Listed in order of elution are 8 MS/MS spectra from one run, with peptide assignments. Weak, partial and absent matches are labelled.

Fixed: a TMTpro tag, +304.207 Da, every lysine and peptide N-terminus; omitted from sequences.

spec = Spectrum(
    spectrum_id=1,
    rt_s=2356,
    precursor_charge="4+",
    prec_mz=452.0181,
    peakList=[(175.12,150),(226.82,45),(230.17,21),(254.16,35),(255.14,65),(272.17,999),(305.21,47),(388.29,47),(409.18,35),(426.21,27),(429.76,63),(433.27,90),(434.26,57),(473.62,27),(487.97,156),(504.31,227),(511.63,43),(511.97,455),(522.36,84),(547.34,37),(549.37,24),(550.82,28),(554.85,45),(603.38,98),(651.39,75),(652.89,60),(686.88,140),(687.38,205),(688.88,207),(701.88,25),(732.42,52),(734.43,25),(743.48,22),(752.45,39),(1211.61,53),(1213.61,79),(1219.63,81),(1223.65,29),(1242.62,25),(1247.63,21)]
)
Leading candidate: ELEKPGRDPR - 0.95
Calculated monoisotopic mass: 1804.0452 Da
Fragment annotation: 175.12 -> y1, 272.17 -> y2, 434.26 -> b1, 547.34 -> b2, 554.85 -> b4++, 603.38 -> b5++, 473.62 -> b7+++, 511.97 -> b8+++, 254.16 -> y2-H2O, 255.14 -> y2-NH3, 426.21 -> internal-PGRD, 743.48 -> internal-KPGR, 305.21 -> cleaved tag

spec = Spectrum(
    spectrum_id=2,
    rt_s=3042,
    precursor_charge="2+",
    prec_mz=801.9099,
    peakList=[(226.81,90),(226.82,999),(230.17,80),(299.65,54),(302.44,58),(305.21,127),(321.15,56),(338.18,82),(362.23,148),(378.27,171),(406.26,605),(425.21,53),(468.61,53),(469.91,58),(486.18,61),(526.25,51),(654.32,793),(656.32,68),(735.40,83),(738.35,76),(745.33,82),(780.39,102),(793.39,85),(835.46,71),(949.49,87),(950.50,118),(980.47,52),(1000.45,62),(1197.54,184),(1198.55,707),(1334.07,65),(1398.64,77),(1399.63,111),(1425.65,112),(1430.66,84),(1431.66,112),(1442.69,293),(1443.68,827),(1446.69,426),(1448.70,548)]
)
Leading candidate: TPTMVDAGTSYR - 0.85
Calculated monoisotopic mass: 1601.8044 Da
Fragment annotation: 338.18 -> y2, 425.21 -> y3, 526.25 -> y4, 654.32 -> y6, 1197.54 -> y11, 406.26 -> b1, 735.40 -> b4, 949.49 -> b6, 321.15 -> y2-NH3, 378.27 -> a1, 793.39 -> prec-NH3++, 305.21 -> cleaved tag

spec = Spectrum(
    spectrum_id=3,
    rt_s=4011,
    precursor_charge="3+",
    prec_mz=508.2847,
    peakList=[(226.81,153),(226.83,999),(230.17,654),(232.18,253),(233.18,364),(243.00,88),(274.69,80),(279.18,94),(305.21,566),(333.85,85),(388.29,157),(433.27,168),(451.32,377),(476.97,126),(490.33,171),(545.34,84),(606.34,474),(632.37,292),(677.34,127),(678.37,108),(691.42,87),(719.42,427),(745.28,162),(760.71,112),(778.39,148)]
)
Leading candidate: QDETLSGILSR - 0.90
Calculated monoisotopic mass: 1521.8323 Da
Fragment annotation: 545.34 -> y5, 632.37 -> y6, 433.27 -> b1, 677.34 -> b3, 778.39 -> b4, 305.21 -> cleaved tag

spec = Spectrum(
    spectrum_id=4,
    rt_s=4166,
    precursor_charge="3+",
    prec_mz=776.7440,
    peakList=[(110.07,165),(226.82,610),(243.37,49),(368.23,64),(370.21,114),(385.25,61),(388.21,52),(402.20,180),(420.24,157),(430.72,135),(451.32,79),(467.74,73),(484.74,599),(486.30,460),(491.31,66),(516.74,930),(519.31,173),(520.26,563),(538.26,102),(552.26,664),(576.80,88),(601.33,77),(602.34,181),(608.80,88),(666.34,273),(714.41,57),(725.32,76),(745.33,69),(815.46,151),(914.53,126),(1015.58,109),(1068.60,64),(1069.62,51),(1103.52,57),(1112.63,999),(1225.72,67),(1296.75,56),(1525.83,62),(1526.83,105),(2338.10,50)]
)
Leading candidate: DVM(ox)HGGDALPTVTLDTPIR - 0.99
Calculated monoisotopic mass: 2327.2116 Da
Fragment annotation: 385.25 -> y3, 486.30 -> y4, 601.33 -> y5, 714.41 -> y6, 815.46 -> y7, 914.53 -> y8, 1015.58 -> y9, 1112.63 -> y10, 1225.72 -> y11, 1296.75 -> y12, 1525.83 -> y15, 420.24 -> b1, 519.31 -> b2, 666.34 -> b3, 402.20 -> b4++, 430.72 -> b5++, 516.74 -> b7++, 1103.52 -> b8, 552.26 -> b8++, 608.80 -> b9++, 368.23 -> y3-NH3, 602.34 -> b3-CH4SO, 491.31 -> a2, 110.07 -> H immonium, 1526.83 -> y15 M+1

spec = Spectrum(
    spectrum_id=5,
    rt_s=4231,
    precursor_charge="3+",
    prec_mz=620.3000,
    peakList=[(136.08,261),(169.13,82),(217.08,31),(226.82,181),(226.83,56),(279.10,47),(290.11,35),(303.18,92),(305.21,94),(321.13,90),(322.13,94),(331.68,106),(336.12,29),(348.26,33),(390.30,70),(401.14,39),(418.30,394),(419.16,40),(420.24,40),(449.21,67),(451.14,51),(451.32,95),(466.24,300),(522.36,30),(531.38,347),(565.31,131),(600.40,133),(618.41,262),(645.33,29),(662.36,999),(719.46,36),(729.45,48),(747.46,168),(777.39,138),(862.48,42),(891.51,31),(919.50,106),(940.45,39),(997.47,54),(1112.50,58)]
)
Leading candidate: unassigned

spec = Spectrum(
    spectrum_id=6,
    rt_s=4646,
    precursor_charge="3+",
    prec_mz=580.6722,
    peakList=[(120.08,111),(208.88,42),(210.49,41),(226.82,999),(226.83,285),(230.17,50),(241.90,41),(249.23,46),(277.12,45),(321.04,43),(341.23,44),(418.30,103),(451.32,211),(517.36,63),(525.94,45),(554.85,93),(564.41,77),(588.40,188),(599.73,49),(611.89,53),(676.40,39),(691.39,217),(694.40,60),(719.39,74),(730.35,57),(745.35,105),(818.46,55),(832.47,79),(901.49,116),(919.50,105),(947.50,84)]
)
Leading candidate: unassigned

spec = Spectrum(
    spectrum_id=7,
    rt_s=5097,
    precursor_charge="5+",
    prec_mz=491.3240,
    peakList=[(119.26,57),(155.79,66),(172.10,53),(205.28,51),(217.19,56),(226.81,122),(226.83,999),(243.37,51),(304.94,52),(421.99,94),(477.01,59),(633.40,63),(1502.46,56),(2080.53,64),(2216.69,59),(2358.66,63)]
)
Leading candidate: unassigned

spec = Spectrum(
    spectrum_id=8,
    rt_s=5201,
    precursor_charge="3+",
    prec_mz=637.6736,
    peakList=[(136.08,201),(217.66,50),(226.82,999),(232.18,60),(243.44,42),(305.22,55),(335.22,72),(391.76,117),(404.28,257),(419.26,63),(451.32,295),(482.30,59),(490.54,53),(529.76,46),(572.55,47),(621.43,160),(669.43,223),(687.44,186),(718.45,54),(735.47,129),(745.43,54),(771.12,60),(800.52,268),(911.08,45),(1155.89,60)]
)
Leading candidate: no reliable match

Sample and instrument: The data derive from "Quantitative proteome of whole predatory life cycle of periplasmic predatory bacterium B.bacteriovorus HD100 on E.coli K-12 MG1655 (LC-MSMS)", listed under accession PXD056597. The sample is from Bdellovibrio bacteriovorus HD100. The sample: strain: HD100 and K-12 MG1655; material: cell pellet; genotype: wild type; medium: Ca/HEPES buffer. Enzyme: trypsin. Tandem mass spectra were obtained on Orbitrap Fusion Lumos.